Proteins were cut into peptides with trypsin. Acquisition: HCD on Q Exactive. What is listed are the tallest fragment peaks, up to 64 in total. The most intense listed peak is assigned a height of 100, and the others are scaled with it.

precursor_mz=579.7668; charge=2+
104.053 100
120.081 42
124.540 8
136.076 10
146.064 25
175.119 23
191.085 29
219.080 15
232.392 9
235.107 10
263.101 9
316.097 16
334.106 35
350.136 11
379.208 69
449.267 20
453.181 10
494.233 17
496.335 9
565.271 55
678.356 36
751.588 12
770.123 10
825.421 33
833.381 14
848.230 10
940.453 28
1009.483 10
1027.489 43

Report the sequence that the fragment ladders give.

Precursor neutral mass is 1157.519 Da (m/z 579.7668, charge state 2+).

y ladder, starting at 19.018 for water plus a proton, read from the C-terminus:
y1 175.119: +156.101 = R
y3 379.208: +204.089 = a gap that could be F + G
y4 494.233: +115.025 = D
y5 565.271: +71.038 = A
y6 678.356: +113.085 = L/I
y7 825.421: +147.065 = F
y8 940.453: +115.032 = D
y9 1027.489: +87.036 = S
Mass difference, last y ion to MH+: 131.04 = M

b ions: N-terminus first, starting mass one proton (1.007):
b2 219.080: +218.073 = a gap that could be A + M(+15.99), or M + S
b3 334.106: +115.026 = D

Reading, N- to C-terminus: MSDFLAD[204.089 Da]R (unresolved stretches are given as masses). Read L as L or I.

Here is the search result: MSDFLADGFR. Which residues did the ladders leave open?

GF weighs 204.090, for the gap of 204.089.
Peptide mass: 1157.518 Da (calculated).

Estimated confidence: almost certain
Interpreted peaks: M immonium at 104.05 | F immonium at 120.08 | y1 at 175.12 | a2 at 191.09 | b2 at 219.08 | internal-DF-CO at 235.11 | internal-DF at 263.10 | b3-H2O at 316.10 | b3 at 334.11 | internal-SDF at 350.14 | y3 at 379.21 | y4 at 494.23 | y5 at 565.27 | y6 at 678.36 | y7 at 825.42 | y8 at 940.45 | y9-H2O at 1009.48 | y9 at 1027.49